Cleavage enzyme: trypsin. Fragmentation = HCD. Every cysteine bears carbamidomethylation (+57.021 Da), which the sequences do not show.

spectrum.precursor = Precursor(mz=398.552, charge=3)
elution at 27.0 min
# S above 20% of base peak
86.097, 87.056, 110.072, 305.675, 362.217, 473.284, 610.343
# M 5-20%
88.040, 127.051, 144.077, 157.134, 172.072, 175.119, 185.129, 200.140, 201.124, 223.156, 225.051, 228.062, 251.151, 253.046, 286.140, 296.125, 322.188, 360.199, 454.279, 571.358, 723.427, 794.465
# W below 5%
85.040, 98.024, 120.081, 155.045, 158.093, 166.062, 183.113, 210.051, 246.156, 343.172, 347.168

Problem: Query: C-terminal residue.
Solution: Arginine [R].

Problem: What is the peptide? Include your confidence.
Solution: NGDIALHLNAR
Confidence: very high, 99%

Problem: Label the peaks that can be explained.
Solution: 86.097 imm L/I, 87.056 a(1), 88.040 imm D, 110.072 imm H, 144.077 a(2), 155.045 b(2)-NH3, 157.134 internal IA-CO, 158.093 y(1)-NH3, 172.072 b(2), 175.119 y(1), 185.129 internal IA, 223.156 internal LH-CO, 246.156 y(2), 251.151 internal LH, 286.140 internal GDI, 305.675 y(5)++, 322.188 internal ALH, 343.172 y(3)-NH3, 360.199 y(3), 362.217 y(6)++, 454.279 y(8)++, 473.284 y(4), 610.343 y(5), 723.427 y(6), 794.465 y(7)

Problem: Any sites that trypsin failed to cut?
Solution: Zero.

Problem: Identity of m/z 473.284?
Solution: The ion at m/z 473.284 is y(4), corresponding to the last 4 residues (LNAR), charge 1+.